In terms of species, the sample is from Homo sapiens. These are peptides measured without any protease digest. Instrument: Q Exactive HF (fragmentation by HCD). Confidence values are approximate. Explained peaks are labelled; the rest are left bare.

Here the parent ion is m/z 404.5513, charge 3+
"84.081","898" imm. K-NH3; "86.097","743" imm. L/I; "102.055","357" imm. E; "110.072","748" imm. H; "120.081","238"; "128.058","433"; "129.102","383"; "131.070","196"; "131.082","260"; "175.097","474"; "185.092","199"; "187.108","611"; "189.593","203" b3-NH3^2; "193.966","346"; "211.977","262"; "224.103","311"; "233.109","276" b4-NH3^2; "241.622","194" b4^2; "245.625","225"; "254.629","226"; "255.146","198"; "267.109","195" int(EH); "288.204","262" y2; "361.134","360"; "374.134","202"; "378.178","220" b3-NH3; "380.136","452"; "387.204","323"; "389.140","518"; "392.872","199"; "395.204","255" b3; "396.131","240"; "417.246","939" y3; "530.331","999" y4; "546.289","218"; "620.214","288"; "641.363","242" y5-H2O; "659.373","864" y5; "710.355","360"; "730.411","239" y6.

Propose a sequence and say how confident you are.
  KEHSAELERL | confident

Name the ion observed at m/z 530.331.
For m/z 530.331, the assignment is y4: the last 4 residues (LERL), charge 1+.

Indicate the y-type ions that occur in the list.
y2, y3, y4, y5 and y6.

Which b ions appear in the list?
b3 and b4.